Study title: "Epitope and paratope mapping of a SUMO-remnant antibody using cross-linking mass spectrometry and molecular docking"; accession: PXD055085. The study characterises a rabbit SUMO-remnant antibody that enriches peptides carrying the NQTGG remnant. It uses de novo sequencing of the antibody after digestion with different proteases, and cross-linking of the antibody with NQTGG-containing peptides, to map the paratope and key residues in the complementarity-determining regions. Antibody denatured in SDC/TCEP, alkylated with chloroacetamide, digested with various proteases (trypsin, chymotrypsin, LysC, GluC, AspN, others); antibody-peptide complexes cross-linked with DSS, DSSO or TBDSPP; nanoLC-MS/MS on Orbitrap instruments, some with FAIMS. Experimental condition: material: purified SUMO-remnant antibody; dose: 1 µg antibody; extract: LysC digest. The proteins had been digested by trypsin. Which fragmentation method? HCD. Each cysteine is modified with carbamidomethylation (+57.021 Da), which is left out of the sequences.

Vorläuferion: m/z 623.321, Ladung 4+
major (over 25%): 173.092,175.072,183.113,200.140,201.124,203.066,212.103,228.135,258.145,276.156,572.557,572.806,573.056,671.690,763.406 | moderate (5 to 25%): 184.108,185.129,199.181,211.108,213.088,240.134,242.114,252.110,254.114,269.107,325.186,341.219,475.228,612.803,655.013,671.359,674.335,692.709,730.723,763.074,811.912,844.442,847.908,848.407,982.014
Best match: DSPNLNLIALVDRSPRYSSDEK via the M+1 peak
Estimated probability: 0.85
Alternative assignments: other (0.15)
Formula: C106H173N31O38 | Theoretical neutral mass: 2488.2558 Da | Share of listed intensity explained: 58% | Cleavages seen: 8 of 21 | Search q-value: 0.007 | Precursor neutral mass: 2489.255 Da (M+1 peak)
Identified fragments: 258.145 -> y2-18, 572.806 -> y20(4+) 13C, 175.072 -> a2, 573.056 -> y20(4+) 13C2, 276.156 -> y2, 572.557 -> y20(4+), 763.406 -> y20(3+) 13C, 671.690 -> b18(3+) 13C, 203.066 -> b2, 763.074 -> y20(3+), 671.359 -> b18(3+), 612.803 -> y10(2+), 655.013 -> y17(3+), 811.912 -> y14(2+), 692.709 -> y18(3+), 730.723 -> y19(3+), 325.186 -> PNL internal, 341.219 -> LNL internal, 982.014 -> y17(2+)